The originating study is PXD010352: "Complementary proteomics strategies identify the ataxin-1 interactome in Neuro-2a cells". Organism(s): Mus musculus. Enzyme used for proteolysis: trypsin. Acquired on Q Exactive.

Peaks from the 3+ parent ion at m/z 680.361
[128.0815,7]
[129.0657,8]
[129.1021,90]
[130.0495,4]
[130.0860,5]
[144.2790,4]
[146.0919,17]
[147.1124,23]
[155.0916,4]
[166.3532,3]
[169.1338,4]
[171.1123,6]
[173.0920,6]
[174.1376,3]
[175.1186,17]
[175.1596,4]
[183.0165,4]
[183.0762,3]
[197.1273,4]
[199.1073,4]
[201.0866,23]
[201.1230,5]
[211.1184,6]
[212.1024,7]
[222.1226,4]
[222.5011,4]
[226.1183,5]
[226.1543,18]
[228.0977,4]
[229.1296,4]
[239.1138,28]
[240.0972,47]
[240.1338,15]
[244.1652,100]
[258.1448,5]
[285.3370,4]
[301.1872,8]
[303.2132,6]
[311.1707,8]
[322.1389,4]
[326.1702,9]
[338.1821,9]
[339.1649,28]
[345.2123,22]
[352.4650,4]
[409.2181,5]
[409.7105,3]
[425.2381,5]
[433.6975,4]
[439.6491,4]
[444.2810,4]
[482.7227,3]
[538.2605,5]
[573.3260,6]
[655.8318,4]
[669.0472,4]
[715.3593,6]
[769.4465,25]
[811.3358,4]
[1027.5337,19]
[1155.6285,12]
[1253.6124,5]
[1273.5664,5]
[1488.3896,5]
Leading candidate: QQVAEAEKKEEPVEVTPK
ID confidence: 0.90
Modified residues: none
Explained intensity: 75%
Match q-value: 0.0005
Organism: Mus musculus
Annotation: 129.1021: y1-H2O; 130.0860: y1-NH3; 147.1124: y1; 169.1338: internal PV-CO; 171.1123: internal VA; 173.0920: internal AE-CO; 183.0762: internal AE-H2O; 197.1273: internal PV; 199.1073: internal TP; 201.0866: internal AE; 201.1230: internal VT; 226.1543: y2-H2O; 229.1296: a2; 239.1138: b2-H2O; 240.0972: b2-NH3; 240.1338: internal EK-H2O; 244.1652: y2; 258.1448: internal EK; 326.1702: internal EPV; 338.1821: b3-H2O; 339.1649: b3-NH3; 345.2123: y3; 409.2181: b4-H2O; 425.2381: internal PVEV; 444.2810: y4; 538.2605: b5-H2O; 573.3260: y5; 769.4465: y7; 1027.5337: y9; 1155.6285: y10; 1253.6124: b11-NH3